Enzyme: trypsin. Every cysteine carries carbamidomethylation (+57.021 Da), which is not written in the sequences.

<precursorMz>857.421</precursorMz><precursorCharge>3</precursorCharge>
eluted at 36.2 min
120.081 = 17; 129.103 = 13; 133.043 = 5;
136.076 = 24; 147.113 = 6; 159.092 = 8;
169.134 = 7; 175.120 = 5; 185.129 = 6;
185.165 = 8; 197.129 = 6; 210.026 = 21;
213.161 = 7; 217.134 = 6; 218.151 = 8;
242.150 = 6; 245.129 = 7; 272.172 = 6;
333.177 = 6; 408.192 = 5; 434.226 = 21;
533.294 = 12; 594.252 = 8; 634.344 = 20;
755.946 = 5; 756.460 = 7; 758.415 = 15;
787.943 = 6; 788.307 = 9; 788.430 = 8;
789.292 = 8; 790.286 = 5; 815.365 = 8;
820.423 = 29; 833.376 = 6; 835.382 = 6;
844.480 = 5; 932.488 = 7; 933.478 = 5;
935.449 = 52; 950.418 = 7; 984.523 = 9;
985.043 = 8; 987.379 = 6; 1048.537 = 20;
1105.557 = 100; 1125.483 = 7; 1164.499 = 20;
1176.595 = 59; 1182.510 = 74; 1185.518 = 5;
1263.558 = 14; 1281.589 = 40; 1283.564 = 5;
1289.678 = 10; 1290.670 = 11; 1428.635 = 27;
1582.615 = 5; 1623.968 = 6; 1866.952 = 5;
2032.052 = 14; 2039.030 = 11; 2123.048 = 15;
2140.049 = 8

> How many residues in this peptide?
Length: 25 residues.

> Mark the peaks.
129.10,y1-H2O
133.04,Imm-C(cam)
136.08,Imm-Y
147.11,y1
159.09,Imm-W
185.13,int IA
185.17,a2
213.16,b2
218.15,y2
242.15,int IAG
333.18,y3
434.23,y4
533.29,y5
634.34,y6
820.42,y7
935.45,y8
1048.54,y9
1105.56,y10
1125.48,b11
1164.50,b12-H2O
1176.60,y11
1182.51,b12
1281.59,b13
1289.68,y12
1290.67,y12 isotope
2123.05,y21-H2O

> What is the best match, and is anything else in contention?
1. VLGCTGSGTYEGVIAGIDWTVTDAK	0.99

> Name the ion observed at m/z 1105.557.
The peak at m/z 1105.557 comes from y10, that is, the last 10 residues (GIDWTVTDAK), charge 1+.

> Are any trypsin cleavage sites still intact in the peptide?
There are none.

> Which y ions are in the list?
y1, y2, y3, y4, y5, y6, y7, y8, y9, y10, y11 and y12.

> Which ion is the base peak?
m/z 1105.557 = y10; the last 10 residues (GIDWTVTDAK), charge 1+.